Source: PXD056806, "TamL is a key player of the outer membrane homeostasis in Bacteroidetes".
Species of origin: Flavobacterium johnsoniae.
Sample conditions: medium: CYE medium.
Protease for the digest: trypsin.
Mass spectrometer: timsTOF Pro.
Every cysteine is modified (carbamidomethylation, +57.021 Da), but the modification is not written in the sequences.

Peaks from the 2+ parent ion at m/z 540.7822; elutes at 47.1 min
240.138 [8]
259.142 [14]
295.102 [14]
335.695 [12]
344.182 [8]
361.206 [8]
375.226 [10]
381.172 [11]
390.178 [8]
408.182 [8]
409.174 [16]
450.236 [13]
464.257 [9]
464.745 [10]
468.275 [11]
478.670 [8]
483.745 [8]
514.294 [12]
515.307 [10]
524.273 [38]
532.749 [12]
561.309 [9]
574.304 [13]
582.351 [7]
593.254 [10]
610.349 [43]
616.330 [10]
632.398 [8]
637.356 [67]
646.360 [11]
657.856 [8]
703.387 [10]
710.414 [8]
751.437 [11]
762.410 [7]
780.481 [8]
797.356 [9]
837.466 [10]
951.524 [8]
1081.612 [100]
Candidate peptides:
- ENSLLYDVK - 99%
Modifications: none
Theoretical neutral mass: 1079.5499 Da
Backbone bonds with an ion: 5 of 8
Observed mass: 1079.550 Da
Ions assigned:
344.182  y3-NH3
361.206  y3
524.273  y4
637.356  y5
837.466  y7
951.524  y8